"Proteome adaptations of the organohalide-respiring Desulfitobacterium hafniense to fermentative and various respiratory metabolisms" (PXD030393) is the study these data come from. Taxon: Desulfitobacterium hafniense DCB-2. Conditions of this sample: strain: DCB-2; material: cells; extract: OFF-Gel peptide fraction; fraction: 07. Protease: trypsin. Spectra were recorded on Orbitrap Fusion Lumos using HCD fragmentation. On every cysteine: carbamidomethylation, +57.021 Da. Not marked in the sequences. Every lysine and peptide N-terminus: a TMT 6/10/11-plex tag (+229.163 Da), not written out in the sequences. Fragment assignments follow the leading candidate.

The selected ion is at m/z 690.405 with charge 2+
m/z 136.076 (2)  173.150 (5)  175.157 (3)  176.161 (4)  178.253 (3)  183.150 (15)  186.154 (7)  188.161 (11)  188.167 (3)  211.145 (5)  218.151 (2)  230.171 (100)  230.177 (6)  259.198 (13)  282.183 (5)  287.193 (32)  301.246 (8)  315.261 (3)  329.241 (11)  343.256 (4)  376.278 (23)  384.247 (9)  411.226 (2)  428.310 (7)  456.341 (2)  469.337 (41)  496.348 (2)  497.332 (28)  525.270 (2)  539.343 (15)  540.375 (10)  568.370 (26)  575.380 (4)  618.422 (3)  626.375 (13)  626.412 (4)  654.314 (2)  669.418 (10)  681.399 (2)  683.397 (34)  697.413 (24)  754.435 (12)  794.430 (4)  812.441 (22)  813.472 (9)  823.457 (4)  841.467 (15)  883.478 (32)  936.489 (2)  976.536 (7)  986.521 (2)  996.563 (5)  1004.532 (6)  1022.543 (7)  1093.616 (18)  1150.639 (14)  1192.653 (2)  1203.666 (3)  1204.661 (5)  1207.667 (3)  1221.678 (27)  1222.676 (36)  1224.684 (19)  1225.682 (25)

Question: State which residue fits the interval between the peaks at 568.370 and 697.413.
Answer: The interval measures 129.043 and matches glutamine (Q) with deamidation, residue mass 129.043.

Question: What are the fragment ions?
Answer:
  376.28 y1+ +K
  539.34 y2+ +Y
  626.38 y3+ +S
  683.40 y4+ +G
  812.44 y5+ +Q(+0.98)
  883.48 y6+ +A
  996.56 y7+ +I
  1093.62 y8+ +P
  287.19 b1+ +G
  384.25 b2+ +P
  497.33 b3+ +I
  568.37 b4+ +A
  697.41 b5+ +Q(+0.98)
  754.44 b6+ +G
  841.47 b7+ +S
  1004.53 b8+ +Y
  794.43 y5-H2O+
  823.46 b7-H2O+
  986.52 b8-H2O+
  259.20 a1+
  469.34 a3+
  540.38 a4+
  669.42 a5+
  813.47 a7+
  976.54 a8+
  681.40 parent-H2O++
  183.15 int PI-CO
  211.15 int PI
  282.18 int PIA
  411.23 int PIAQ(+0.98)
  136.08 imm(Y)
  230.17 whole tag

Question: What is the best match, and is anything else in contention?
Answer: GPIAQ(+0.98)GSYK - confident

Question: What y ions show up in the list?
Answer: y1, y2, y3, y4, y5, y6, y7 and y8.

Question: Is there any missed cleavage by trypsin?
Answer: No missed sites.

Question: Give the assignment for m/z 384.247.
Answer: m/z 384.247: b2+, the first 2 residues (GP), charge 1+.